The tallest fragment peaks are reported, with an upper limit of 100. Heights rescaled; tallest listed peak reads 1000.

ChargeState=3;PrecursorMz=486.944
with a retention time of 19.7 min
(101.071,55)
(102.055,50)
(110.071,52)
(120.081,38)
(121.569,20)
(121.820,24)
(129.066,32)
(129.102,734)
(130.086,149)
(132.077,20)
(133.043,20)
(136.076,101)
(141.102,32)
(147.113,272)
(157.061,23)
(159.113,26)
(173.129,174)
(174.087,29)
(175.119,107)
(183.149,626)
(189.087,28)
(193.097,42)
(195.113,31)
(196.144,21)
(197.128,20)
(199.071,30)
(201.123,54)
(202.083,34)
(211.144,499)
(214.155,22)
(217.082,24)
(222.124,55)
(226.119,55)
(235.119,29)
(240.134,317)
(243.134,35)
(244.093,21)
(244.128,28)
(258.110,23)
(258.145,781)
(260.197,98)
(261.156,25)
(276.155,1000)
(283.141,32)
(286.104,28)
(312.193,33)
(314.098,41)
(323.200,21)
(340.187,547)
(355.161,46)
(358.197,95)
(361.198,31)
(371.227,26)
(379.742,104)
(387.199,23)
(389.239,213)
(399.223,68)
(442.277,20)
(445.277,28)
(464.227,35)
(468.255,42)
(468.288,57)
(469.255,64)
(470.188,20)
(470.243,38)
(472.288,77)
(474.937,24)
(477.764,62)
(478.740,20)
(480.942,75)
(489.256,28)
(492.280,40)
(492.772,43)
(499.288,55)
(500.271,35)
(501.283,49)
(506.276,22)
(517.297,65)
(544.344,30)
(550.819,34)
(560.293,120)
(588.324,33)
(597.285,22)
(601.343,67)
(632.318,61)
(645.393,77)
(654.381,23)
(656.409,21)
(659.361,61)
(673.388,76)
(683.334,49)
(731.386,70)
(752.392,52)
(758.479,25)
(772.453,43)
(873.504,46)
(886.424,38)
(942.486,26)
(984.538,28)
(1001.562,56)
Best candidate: EKTVQDLKQEIK
Est. probability: 99%
Formula: C63H111N17O22; Explained intensity: 39%; Backbone bonds with an ion: 10 of 11; From protein: Kinectin (KTN1, Q86UP2); Position in protein: 828-839; Precursor neutral mass: 1457.810 Da; Order taken from the database: E1-K2
Explained peaks: 101.071 (imm. Q); 102.055 (a1); 129.102 (y1-18); 130.086 (y1-17); 147.113 (y1); 240.134 (b2-18); 258.145 (b2); 260.197 (y2); 323.200 (y5(2+)); 371.227 (y3-18); 379.742 (y6(2+)); 389.239 (y3); 480.942 (precursor-18(3+)); 492.280 (y8-18(2+)); 492.772 (y8-17(2+)); 499.288 (y4-18); 500.271 (y4-17); 501.283 (y8(2+)); 517.297 (y4); 550.819 (y9(2+)); 601.343 (y10(2+)); 645.393 (y5); 683.334 (b6-18); 758.479 (y6); 873.504 (y7); 984.538 (y8-17); 1001.562 (y8)

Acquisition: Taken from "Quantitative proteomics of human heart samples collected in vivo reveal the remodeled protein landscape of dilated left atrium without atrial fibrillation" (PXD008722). Species sampled: Homo sapiens. Experimental condition: material: right atrium biopsy; clinical group: mitral valve regurgitation; fraction: 7. Peptides were generated by digestion with trypsin. Fragment spectra were generated by HCD and measured on Q Exactive.